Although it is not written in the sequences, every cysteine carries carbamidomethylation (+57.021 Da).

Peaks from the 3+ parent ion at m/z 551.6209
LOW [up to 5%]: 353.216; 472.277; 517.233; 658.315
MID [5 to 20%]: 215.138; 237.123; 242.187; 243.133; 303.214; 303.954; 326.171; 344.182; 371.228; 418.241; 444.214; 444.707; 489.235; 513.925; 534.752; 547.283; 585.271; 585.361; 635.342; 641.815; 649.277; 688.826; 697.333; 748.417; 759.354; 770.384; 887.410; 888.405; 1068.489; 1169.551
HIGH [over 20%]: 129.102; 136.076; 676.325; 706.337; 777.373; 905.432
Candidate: IKELTYQTEEDRK
Reliability: very high
Close rivals: none
Modifications: none; Molecular formula: C71H117N19O26; Theoretical neutral mass: 1651.8417 Da; Intensity explained: 90%; Cleavages seen: 11 of 12; Species: Mus musculus; Observed mass: 1651.841 Da; Order taken from the database: R12-K13
Interpreted peaks: [(129.102, "y(1)-H2O+"), (136.076, "imm Y"), (215.138, "internal-LT"), (242.187, "b(2)+"), (243.133, "internal-EL"), (303.214, "y(2)+"), (326.171, "internal-ELT-H2O"), (344.182, "internal-ELT"), (353.216, "b(3)-H2O+"), (371.228, "b(3)+"), (418.241, "y(3)+"), (444.214, "y(7)-H2O++"), (444.707, "y(7)-NH3++"), (472.277, "internal-KELT"), (513.925, "y(12)+++"), (534.752, "y(8)++"), (547.283, "y(4)+"), (585.271, "y(9)++"), (585.361, "b(5)+"), (641.815, "y(10)++"), (658.315, "y(5)-H2O+"), (676.325, "y(5)+"), (697.333, "y(11)-H2O++"), (706.337, "y(11)++"), (748.417, "b(6)+"), (759.354, "y(6)-H2O+"), (770.384, "y(12)++"), (777.373, "y(6)+"), (888.405, "y(7)-NH3+"), (905.432, "y(7)+"), (1068.489, "y(8)+"), (1169.551, "y(9)+")]

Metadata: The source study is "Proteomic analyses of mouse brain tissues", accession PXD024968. The biological source of the sample is Mus musculus. Proteins were cut into peptides with trypsin. Run on Q Exactive HF, fragmented with HCD.